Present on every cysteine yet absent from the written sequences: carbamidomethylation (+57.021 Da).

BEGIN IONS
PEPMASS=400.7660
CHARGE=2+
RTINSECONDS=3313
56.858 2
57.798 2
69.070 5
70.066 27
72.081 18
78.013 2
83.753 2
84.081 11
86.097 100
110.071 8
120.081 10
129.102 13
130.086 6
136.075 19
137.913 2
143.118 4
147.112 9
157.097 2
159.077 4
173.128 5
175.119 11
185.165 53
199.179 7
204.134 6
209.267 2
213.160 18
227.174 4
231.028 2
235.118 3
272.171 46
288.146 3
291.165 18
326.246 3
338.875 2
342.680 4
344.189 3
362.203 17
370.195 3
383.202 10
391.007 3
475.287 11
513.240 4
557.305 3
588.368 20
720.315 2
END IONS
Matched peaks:
y1 +K: 147.112
y2 +G: 204.134
y3 +S: 291.165
y4 +A: 362.203
y5 +I: 475.287
y6 +L: 588.368
b2 +IV: 213.160
b3 +L: 326.246
y1-H2O: 129.102
y1-NH3: 130.086
y4-H2O: 344.189
a2: 185.165
int. AS: 159.077
int. LI-CO: 199.179
int. LI: 227.174
imm(V): 72.081
imm(K-NH3): 84.081
imm(L/I): 86.097
Top hit: IVLIASGK - very strong, 99%
Molecular formula: C37H69N9O10 | Calculated mass: 799.5167 Da | Cleavages seen: 6 of 7 | Protein's organism: Bacillus atrophaeus

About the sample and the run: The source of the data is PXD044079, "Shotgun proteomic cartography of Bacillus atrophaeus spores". The sample comes from Bacillus atrophaeus ATCC 9372. Sample details: strain: ATCC 9372; material: spores; extract: SDS-PAGE single band, trypsin digest. Digestion: trypsin. For these measurements the instrument was Q Exactive HF.